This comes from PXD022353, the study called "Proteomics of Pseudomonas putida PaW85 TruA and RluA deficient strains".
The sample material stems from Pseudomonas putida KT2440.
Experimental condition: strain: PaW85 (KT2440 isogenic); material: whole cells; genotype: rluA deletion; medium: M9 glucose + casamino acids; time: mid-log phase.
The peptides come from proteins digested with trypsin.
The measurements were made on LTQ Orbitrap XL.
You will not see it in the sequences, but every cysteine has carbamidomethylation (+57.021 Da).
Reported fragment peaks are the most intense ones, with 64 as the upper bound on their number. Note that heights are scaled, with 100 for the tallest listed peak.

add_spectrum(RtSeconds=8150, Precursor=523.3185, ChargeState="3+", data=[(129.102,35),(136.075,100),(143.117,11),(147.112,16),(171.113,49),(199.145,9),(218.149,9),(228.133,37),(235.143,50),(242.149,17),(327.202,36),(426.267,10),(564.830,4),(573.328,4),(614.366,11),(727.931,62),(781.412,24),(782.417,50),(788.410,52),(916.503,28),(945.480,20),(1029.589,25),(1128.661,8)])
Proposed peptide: IGAVVVLKGGDVELAK (confidence 99%)
Modifications: none | Formula: C71H126N18O21 | Precursor mass error: -0.5 ppm | Backbone bonds with an ion: 10 of 15 | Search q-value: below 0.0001 | From protein: Elongation factor Ts (tsf, Q88MH9) | Residues: 152-167 | Observed mass: 1566.934 Da
Annotated peaks: 129.102 (y1-H2O+), 143.117 (a2+), 147.112 (y1+), 171.113 (b2+), 199.145 (int VV), 218.149 (y2+), 228.133 (int GAV), 242.149 (b3+), 327.202 (int GAVV), 564.830 (y11++), 614.366 (y12++), 727.931 (y15++), 788.410 (y8+), 916.503 (y9+), 1029.589 (y10+), 1128.661 (y11+)